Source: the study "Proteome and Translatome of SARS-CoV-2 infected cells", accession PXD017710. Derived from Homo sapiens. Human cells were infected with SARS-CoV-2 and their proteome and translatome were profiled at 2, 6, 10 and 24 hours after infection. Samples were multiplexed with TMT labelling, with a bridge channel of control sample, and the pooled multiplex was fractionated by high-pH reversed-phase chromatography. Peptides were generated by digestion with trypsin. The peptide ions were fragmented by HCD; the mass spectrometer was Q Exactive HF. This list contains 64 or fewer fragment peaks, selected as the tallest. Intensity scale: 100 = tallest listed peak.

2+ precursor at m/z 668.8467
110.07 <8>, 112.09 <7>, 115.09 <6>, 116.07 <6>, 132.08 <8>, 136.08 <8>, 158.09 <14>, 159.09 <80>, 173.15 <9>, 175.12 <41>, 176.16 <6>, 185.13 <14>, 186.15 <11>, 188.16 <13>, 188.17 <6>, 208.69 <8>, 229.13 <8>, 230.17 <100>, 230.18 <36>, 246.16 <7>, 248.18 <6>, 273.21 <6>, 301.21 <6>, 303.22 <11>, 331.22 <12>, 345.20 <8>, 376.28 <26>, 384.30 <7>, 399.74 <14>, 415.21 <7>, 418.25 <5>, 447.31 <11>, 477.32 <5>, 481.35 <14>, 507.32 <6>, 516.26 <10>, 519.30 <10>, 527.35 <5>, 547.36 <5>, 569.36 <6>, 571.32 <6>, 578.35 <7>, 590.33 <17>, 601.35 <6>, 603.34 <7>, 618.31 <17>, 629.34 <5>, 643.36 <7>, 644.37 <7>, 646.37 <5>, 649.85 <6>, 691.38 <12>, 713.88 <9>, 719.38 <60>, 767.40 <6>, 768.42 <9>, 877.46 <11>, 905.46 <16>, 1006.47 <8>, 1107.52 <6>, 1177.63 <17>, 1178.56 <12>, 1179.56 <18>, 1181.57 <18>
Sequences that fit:
- (tmt)-TSTAEWWAR	near certain
Mods: a TMT 6/10/11-plex tag on the N-terminus | Molecular formula: C58[13C]4H90N15[15N]O17 | Calculated monoisotopic mass: 1335.6774 Da | Mass error: +1.1 ppm | Share of listed intensity explained: 51% | Source protein: Sucrase-isomaltase, intestinal (SI, P14410) | Order taken from the database: none
Matched peaks: 112.09 imm. R-NH3, 158.09 y1-NH3, 159.09 imm. W, 175.12 y1, 229.13 y2-NH3, 230.17 whole tag, 246.16 y2, 303.22 a1, 331.22 b1, 415.21 y3-NH3, 418.25 b2, 519.30 b3, 590.33 b4, 618.31 y4, 691.38 a5, 719.38 b5, 877.46 a6, 905.46 b6, 1006.47 y8